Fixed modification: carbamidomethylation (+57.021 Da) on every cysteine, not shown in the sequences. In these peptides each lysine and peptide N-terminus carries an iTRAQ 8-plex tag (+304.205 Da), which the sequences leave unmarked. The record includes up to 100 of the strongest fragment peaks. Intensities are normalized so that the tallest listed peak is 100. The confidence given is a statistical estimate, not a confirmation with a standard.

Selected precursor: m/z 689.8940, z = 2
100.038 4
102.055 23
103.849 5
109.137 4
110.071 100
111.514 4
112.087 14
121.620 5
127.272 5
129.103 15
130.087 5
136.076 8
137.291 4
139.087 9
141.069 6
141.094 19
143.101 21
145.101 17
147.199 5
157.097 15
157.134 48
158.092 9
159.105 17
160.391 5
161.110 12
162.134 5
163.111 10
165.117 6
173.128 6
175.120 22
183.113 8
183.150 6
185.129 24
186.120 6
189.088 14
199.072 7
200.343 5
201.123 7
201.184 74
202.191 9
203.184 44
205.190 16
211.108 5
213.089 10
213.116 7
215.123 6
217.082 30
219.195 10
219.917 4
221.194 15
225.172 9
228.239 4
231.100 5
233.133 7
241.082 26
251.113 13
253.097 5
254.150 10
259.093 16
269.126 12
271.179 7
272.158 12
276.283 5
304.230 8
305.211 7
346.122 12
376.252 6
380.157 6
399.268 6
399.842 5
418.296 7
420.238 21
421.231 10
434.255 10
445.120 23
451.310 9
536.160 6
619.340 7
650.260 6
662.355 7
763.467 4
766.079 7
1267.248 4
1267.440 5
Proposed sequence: LGSEIRDSVV (tentative); else EEVRRETR (speculative)
More than one sequence is compatible with the scan.
Annotation under the best match: b1 = 418.296; imm(E) = 102.055; imm(R-NH3) = 112.087; tag ion = 305.211

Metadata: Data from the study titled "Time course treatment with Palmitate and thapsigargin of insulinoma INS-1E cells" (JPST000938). Organism: Rattus rattus. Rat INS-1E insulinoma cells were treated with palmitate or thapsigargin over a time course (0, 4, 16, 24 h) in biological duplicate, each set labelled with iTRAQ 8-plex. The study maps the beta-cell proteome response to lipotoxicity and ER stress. Sample details: material: INS-1E insulinoma cells; strain: INS-1E. Digested with trypsin. Instrument: LTQ Orbitrap Velos; fragmentation: HCD.